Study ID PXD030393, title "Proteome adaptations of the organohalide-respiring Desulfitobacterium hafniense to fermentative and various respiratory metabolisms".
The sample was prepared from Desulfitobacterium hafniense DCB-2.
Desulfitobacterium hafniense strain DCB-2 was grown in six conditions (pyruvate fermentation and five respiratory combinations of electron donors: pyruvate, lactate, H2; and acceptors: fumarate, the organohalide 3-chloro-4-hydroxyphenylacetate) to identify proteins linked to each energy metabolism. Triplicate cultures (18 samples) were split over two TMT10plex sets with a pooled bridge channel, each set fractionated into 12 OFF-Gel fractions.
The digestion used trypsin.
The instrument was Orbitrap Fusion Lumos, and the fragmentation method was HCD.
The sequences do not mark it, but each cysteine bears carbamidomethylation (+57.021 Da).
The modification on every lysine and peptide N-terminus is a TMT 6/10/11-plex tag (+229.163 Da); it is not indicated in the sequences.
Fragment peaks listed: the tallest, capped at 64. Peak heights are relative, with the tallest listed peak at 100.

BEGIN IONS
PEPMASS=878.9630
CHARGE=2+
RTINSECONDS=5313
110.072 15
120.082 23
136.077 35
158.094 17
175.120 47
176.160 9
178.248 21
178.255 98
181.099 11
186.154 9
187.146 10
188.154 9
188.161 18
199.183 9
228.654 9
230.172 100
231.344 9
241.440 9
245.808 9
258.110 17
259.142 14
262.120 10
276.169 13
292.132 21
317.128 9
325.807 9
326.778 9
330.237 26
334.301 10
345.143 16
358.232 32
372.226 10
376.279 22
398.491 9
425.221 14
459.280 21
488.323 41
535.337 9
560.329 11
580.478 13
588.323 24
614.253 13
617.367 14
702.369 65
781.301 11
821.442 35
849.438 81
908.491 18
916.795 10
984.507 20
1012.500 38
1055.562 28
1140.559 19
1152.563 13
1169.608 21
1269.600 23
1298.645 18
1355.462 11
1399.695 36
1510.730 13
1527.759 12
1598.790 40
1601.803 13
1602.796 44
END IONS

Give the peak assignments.
- 175.120: y1 +R
- 276.169: y2 +T
- 488.323: y4 +VL
- 617.367: y5 +E
- 908.491: y7 +YQ
- 1055.562: y8 +F
- 1169.608: y9 +N
- 1298.645: y10 +E
- 1399.695: y11 +T
- 358.232: b1 +Q
- 459.280: b2 +T
- 588.323: b3 +E
- 702.369: b4 +N
- 849.438: b5 +F
- 1012.500: b6 +Y
- 1140.559: b7 +Q
- 1269.600: b8 +E
- 158.094: y1-NH3
- 259.142: y2-NH3
- 372.226: y3-NH3
- 330.237: a1
- 560.329: a3
- 821.442: a5
- 984.507: a6
- 258.110: int QE
- 262.120: int NF
- 292.132: int YQ
- 345.143: int TEN
- 120.082: immonium F
- 136.077: immonium Y
- 230.172: tag ion

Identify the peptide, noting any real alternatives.
* QTENFYQEVLTR (confidence 99%)